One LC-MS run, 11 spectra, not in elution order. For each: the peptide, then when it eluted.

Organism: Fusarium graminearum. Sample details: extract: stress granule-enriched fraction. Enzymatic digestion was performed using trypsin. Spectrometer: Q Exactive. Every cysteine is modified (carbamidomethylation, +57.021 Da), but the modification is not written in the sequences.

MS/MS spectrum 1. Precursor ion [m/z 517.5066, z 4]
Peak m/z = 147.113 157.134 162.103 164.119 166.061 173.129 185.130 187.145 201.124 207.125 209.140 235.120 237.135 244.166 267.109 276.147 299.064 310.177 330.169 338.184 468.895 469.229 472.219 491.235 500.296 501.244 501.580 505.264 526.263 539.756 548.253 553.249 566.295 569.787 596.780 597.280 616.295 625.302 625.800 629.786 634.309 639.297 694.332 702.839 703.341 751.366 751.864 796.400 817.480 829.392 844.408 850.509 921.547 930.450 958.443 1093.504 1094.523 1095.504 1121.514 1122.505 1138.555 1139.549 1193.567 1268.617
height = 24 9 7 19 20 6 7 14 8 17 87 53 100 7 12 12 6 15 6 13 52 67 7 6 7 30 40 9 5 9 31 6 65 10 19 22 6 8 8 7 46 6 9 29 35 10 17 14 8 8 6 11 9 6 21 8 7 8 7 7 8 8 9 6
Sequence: HVTIDPHEEGRPAGFNYK 99%
Peak assignments: 147.11: y1, 310.18: y2, 796.40: y7, 505.26: y9++, 569.79: y10++, 634.31: y11++, 702.84: y12++, 468.90: y12+++, 751.37: y13++, 501.24: y13+++, 237.14: b2, 338.18: b3, 566.30: b5, 625.30: y11-H2O++, 625.80: y11-NH3++, 209.14: a2, 173.13: VT-CO internal, 201.12: VT internal, 207.13: PH-CO internal, 235.12: PH internal, 267.11: HE internal, 330.17: TID internal, 472.22: EEGR internal, 469.23: y12+++ isotope, 501.58: y13+++ isotope, 703.34: y12++ isotope, 751.86: y13++ isotope
Retention time: 27.1 min

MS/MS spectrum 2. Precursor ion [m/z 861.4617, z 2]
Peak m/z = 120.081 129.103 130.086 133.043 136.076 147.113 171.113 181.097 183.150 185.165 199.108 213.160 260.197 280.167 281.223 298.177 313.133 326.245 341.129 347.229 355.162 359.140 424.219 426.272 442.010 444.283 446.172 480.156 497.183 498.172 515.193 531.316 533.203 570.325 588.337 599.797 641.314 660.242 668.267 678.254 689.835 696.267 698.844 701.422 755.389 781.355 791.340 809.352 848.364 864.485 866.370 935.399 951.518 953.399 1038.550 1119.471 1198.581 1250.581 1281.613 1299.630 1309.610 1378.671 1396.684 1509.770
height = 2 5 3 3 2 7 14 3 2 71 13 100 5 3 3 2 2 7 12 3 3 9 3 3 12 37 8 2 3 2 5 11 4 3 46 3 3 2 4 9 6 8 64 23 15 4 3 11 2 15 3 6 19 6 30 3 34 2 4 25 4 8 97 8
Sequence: VIIPTCSSYIGSPSLK 99%
Peak assignments: 147.11: y1, 260.20: y2, 347.23: y3, 444.28: y4, 531.32: y5, 588.34: y6, 701.42: y7, 864.49: y8, 951.52: y9, 1038.55: y10, 1198.58: y11, 599.80: y11++, 1299.63: y12, 1396.68: y13, 698.84: y13++, 1509.77: y14, 755.39: y14++, 213.16: b2, 326.25: b3, 129.10: y1-H2O, 130.09: y1-NH3, 426.27: y4-H2O, 570.33: y6-H2O, 1281.61: y12-H2O, 641.31: y12-H2O++, 1378.67: y13-H2O, 689.84: y13-H2O++, 185.17: a2, 171.11: IG internal, 181.10: PT-H2O internal, 199.11: PT internal, 280.17: PSL-H2O internal, 298.18: PSL internal, 341.13: PTC-H2O internal, 359.14: PTC internal, 446.17: PTCS internal, 533.20: PTCSS internal, 696.27: PTCSSY internal, 133.04: C(cam) immonium, 136.08: Y immonium
Retention time: 45.7 min

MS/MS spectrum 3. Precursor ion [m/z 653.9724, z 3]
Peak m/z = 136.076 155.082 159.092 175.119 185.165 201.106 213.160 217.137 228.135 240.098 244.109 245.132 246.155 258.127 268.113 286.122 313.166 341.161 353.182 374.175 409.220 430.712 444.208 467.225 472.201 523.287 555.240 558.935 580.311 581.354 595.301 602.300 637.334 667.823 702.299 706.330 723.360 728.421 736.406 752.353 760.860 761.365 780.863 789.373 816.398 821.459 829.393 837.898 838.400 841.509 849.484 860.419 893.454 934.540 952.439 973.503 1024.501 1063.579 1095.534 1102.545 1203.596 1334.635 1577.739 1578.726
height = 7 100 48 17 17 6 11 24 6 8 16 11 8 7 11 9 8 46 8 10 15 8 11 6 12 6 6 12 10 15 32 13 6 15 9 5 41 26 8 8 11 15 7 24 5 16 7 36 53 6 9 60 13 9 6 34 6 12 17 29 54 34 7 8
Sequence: GPMPGWMTELHQWYAR 99%
Peak assignments: 175.12: y1, 246.16: y2, 409.22: y3, 595.30: y4, 723.36: y5, 860.42: y6, 430.71: y6++, 973.50: y7, 1102.55: y8, 1203.60: y9, 602.30: y9++, 1334.64: y10, 667.82: y10++, 760.86: y11++, 1577.74: y12, 789.37: y12++, 837.90: y13++, 558.94: y13+++, 155.08: b2, 286.12: b3, 706.33: y5-NH3, 752.35: y11-NH3++, 780.86: y12-NH3++, 268.11: b3-H2O, 258.13: a3, 244.11: GW internal, 341.16: PGW internal, 472.20: MPGW internal, 702.30: PGWMTE internal, 136.08: Y immonium, 159.09: W immonium, 761.37: y11++ isotope, 838.40: y13++ isotope
Probable second peptide in the scan: MLEIGQLFQTK [z=2] - 245.13: b2, 374.18: b3, 523.29: y4, 821.46: y7, 934.54: y8, 1063.58: y9
Retention time: 57.9 min

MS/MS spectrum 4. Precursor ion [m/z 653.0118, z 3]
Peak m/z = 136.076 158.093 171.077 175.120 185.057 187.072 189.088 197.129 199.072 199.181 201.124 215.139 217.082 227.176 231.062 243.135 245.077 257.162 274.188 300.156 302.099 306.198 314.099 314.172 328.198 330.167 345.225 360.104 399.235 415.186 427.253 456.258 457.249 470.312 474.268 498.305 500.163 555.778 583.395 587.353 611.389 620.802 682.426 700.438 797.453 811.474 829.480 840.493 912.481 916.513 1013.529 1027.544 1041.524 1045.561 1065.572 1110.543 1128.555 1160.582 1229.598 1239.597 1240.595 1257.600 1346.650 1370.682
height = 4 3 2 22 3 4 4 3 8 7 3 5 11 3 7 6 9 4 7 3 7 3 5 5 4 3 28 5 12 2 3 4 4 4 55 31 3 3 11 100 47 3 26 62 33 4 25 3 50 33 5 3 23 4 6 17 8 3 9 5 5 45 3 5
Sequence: RIEVIADDESEIIEAVR 99%
Peak assignments: 175.12: y1, 274.19: y2, 345.23: y3, 474.27: y4, 587.35: y5, 700.44: y6, 829.48: y7, 916.51: y8, 1045.56: y9, 1160.58: y10, 1346.65: y12, 399.24: b3, 498.31: b4, 611.39: b5, 306.20: b5++, 682.43: b6, 797.45: b7, 912.48: b8, 1041.52: b9, 1128.56: b10, 1257.60: b11, 1370.68: b12, 158.09: y1-NH3, 257.16: y2-NH3, 328.20: y3-NH3, 456.26: y4-H2O, 811.47: y7-H2O, 1027.54: y9-H2O, 1110.54: b10-H2O, 555.78: b10-H2O++, 1239.60: b11-H2O, 470.31: a4, 583.40: a5, 1013.53: a9, 1229.60: a11, 187.07: AD internal, 189.09: ES-CO internal, 199.07: ES-H2O internal, 199.18: II-CO internal, 215.14: IE-CO internal, 217.08: ES internal, 227.18: II internal, 231.06: DD internal, 243.14: IE internal, 245.08: DE internal, 300.16: IAD internal, 302.10: ADD internal, 314.17: IEA internal, 330.17: SEI internal, 360.10: DDE internal, 415.19: IADD internal, 1240.60: b11-H2O isotope
Retention time: 49.9 min

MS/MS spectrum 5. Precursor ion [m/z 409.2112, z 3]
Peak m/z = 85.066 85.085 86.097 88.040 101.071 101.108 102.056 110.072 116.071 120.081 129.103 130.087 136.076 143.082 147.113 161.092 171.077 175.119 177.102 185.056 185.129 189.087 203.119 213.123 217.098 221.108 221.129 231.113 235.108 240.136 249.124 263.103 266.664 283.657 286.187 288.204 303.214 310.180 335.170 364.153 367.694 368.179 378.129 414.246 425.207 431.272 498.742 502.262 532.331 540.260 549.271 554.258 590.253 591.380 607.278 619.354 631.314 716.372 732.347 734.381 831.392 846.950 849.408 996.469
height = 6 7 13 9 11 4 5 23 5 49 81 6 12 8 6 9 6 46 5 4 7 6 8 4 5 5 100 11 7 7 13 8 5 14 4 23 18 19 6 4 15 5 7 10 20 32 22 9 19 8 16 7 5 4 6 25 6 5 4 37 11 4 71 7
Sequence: KTFDDSTQKR 99%
Peak assignments: 175.12: y1, 303.21: y2, 431.27: y3, 266.66: y4++, 619.35: y5, 310.18: y5++, 734.38: y6, 367.69: y6++, 849.41: y7, 425.21: y7++, 996.47: y8, 498.74: y8++, 549.27: y9++, 607.28: b5, 286.19: y2-NH3, 414.25: y3-NH3, 716.37: y6-H2O, 831.39: y7-H2O, 540.26: y9-H2O++, 213.12: b2-NH3, 590.25: b5-NH3, 101.11: a1, 161.09: ST-CO internal, 171.08: ST-H2O internal, 189.09: ST internal, 221.13: TF-CO internal, 231.11: TF-H2O internal, 235.11: FD-CO internal, 249.12: TF internal, 263.10: FD internal, 364.15: TFD internal, 378.13: FDD internal, 88.04: D immonium, 101.07: Q immonium, 120.08: F immonium
Retention time: 9.6 min

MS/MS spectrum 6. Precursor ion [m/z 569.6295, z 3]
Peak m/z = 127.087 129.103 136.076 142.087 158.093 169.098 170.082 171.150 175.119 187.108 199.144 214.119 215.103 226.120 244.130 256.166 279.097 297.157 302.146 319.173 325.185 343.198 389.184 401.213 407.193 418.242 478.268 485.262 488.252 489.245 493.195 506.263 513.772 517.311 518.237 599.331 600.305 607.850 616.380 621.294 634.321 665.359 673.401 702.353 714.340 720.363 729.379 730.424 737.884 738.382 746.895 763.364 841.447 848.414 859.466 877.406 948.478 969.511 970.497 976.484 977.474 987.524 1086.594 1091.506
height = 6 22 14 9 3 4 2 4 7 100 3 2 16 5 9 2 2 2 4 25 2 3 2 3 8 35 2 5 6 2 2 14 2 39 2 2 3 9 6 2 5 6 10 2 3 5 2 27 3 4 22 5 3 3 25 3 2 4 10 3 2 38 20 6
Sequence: DVYDKVQEGGVVVGSR 99%
Peak assignments: 175.12: y1, 319.17: y3, 418.24: y4, 517.31: y5, 616.38: y6, 673.40: y7, 730.42: y8, 859.47: y9, 987.52: y10, 1086.59: y11, 607.85: y12++, 665.36: y13++, 746.90: y14++, 215.10: b2, 493.20: b4, 621.29: b5, 720.36: b6, 848.41: b7, 1091.51: b10, 158.09: y1-NH3, 302.15: y3-NH3, 401.21: y4-NH3, 969.51: y10-H2O, 970.50: y10-NH3, 485.26: y10-H2O++, 599.33: y12-NH3++, 737.88: y14-H2O++, 738.38: y14-NH3++, 702.35: b6-H2O, 187.11: a2, 171.15: VV-CO internal, 199.14: VV internal, 214.12: GGV internal, 244.13: DK internal, 256.17: GVV internal, 279.10: YD internal, 343.20: DKV internal, 407.19: YDK internal, 506.26: VYDK internal, 136.08: Y immonium
Retention time: 31.8 min

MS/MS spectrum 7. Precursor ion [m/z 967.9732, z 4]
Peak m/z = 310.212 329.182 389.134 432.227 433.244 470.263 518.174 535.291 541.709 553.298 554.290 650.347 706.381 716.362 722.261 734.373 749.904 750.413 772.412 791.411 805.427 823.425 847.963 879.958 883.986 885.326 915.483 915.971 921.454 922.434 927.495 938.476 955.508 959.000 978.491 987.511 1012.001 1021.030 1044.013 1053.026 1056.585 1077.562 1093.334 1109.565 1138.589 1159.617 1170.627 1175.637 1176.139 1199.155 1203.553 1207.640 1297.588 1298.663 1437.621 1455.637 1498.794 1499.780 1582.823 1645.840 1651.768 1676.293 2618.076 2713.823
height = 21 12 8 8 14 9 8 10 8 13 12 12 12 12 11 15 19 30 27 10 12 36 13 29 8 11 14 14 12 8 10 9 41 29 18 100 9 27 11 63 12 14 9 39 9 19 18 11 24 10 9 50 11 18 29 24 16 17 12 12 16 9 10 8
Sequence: ELLNTYGFEGDDTPVIMGSALM[Oxidation]SLQNQRPEIGTQK 99%
Peak assignments: 433.24: y4, 772.41: y7, 1056.59: y9, 1170.63: y10, 1298.66: y11, 706.38: y12++, 1498.79: y13, 749.90: y13++, 1645.84: y14, 823.43: y14++, 879.96: y15++, 915.48: y16++, 959.00: y17++, 987.51: y18++, 1053.03: y19++, 1109.57: y20++, 1207.64: y22++, 805.43: y22+++, 470.26: b4, 734.37: b6, 938.48: b8, 1455.64: b13, 1651.77: b15, 329.18: y6-H2O++, 847.96: y15-CH4SO++, 955.51: y18-CH4SO++, 978.49: y18-H2O++, 1021.03: y19-CH4SO++, 1044.01: y19-H2O++, 1175.64: y22-CH4SO++, 553.30: b5-H2O, 554.29: b5-NH3, 716.36: b6-H2O, 1437.62: b13-H2O, 310.21: PVI internal, 389.13: GDDT internal, 1176.14: y22-CH4SO++ isotope
Retention time: 62.4 min

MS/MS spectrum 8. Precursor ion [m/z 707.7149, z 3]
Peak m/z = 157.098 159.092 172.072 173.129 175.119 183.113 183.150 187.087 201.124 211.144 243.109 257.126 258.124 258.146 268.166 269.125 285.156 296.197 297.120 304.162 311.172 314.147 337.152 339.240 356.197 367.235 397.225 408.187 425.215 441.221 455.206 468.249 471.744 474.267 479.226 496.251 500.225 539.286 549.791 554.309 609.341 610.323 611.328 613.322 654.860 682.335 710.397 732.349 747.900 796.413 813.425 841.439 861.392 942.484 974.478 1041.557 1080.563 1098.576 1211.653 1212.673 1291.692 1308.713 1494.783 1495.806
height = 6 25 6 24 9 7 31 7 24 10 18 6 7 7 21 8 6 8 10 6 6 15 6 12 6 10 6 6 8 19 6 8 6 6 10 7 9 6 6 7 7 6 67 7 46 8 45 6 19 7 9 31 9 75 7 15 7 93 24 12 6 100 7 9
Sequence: LSIGNAAWPIGVTMVGIHER 99%
Peak assignments: 175.12: y1, 304.16: y2, 441.22: y3, 554.31: y4, 611.33: y5, 710.40: y6, 841.44: y7, 942.48: y8, 471.74: y8++, 1041.56: y9, 1098.58: y10, 549.79: y10++, 1211.65: y11, 1308.71: y12, 654.86: y12++, 1494.78: y13, 747.90: y13++, 201.12: b2, 813.43: b8, 1291.69: y12-NH3, 183.11: b2-H2O, 296.20: b3-H2O, 468.25: b5-NH3, 539.29: b6-NH3, 609.34: b7-H2O, 610.32: b7-NH3, 173.13: a2, 157.10: GV internal, 172.07: GN internal, 183.15: PI-CO internal, 211.14: PI internal, 243.11: GNA internal, 257.13: NAA internal, 258.12: AW internal, 258.15: SIG internal, 268.17: PIG internal, 285.16: IGN internal, 314.15: GNAA internal, 367.24: PIGV internal, 397.23: WPI internal, 159.09: W immonium
Retention time: 59.5 min

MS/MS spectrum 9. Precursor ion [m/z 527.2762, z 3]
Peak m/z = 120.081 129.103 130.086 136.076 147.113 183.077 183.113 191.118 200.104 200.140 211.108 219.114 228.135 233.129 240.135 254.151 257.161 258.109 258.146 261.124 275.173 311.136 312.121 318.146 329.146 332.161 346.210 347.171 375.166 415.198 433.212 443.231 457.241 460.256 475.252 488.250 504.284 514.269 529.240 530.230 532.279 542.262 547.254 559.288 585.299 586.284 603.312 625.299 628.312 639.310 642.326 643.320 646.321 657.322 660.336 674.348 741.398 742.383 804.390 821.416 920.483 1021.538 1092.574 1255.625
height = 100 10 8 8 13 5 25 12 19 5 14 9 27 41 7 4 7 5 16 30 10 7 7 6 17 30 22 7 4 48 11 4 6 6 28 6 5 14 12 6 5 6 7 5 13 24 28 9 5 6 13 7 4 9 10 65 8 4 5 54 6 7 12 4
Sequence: LNPYATVFAQEAQK 99%
Peak assignments: 147.11: y1, 275.17: y2, 346.21: y3, 475.25: y4, 603.31: y5, 674.35: y6, 821.42: y7, 920.48: y8, 1021.54: y9, 1092.57: y10, 1255.63: y11, 628.31: y11++, 228.14: b2, 488.25: b4, 559.29: b5, 660.34: b6, 129.10: y1-H2O, 130.09: y1-NH3, 257.16: y2-H2O, 258.15: y2-NH3, 457.24: y4-H2O, 585.30: y5-H2O, 586.28: y5-NH3, 657.32: y6-NH3, 804.39: y7-NH3, 211.11: b2-NH3, 542.26: b5-NH3, 642.33: b6-H2O, 643.32: b6-NH3, 741.40: b7-H2O, 742.38: b7-NH3, 200.14: a2, 460.26: a4, 191.12: FA-CO internal, 200.10: AQ internal, 219.11: FA internal, 233.13: PY-CO internal, 258.11: QE internal, 261.12: PY internal, 311.14: AQE-H2O internal, 329.15: AQE internal, 332.16: PYA internal, 347.17: FAQ internal, 375.17: NPY internal, 433.21: PYAT internal, 532.28: PYATV internal, 120.08: F immonium, 136.08: Y immonium
Retention time: 44.8 min

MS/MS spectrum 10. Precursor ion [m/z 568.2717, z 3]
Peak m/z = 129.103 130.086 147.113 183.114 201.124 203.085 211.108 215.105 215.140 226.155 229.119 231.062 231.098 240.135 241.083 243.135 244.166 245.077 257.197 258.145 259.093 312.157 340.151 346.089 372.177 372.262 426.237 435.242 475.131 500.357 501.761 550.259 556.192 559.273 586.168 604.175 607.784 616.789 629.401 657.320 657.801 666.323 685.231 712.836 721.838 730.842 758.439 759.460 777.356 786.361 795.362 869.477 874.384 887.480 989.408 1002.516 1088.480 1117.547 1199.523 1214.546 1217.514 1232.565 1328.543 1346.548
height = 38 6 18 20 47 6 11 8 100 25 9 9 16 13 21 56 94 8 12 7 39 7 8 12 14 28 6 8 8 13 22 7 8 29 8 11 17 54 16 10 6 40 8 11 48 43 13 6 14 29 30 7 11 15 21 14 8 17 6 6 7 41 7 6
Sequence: IEEVDDDEEEKKPK 99%
Peak assignments: 147.11: y1, 244.17: y2, 372.26: y3, 500.36: y4, 629.40: y5, 758.44: y6, 887.48: y7, 1002.52: y8, 501.76: y8++, 1117.55: y9, 559.27: y9++, 1232.57: y10, 616.79: y10++, 666.32: y11++, 730.84: y12++, 795.36: y13++, 243.14: b2, 372.18: b3, 129.10: y1-H2O, 130.09: y1-NH3, 226.16: y2-H2O, 869.48: y7-H2O, 435.24: y7-H2O++, 1214.55: y10-H2O, 607.78: y10-H2O++, 657.32: y11-H2O++, 721.84: y12-H2O++, 786.36: y13-H2O++, 215.14: a2, 201.12: EV-CO internal, 211.11: EV-H2O internal, 215.11: VD internal, 229.12: EV internal, 231.06: DD internal, 231.10: EE-CO internal, 240.14: EK-H2O internal, 241.08: EE-H2O internal, 245.08: DE internal, 257.20: KK internal, 258.15: EK internal, 259.09: EE internal, 346.09: DDD internal, 475.13: DDDE internal
Retention time: 14.0 min

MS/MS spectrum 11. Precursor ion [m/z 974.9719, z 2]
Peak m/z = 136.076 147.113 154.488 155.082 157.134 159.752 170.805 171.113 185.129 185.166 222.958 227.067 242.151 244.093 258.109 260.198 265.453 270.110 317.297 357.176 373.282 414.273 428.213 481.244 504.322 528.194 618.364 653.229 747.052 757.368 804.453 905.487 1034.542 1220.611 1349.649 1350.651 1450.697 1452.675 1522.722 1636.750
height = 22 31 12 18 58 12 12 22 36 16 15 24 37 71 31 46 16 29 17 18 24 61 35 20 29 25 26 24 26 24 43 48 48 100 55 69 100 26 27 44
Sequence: ALQDATEGEETWNMILK 99%
Peak assignments: 147.11: y1, 260.20: y2, 373.28: y3, 504.32: y4, 618.36: y5, 804.45: y6, 905.49: y7, 1034.54: y8, 1220.61: y10, 1349.65: y11, 1450.70: y12, 1636.75: y14, 185.13: b2, 428.21: b4, 481.24: b5-H2O, 157.13: a2, 242.15: LQ internal, 244.09: QD internal, 357.18: LQD internal, 1350.65: y11 isotope
Retention time: 54.7 min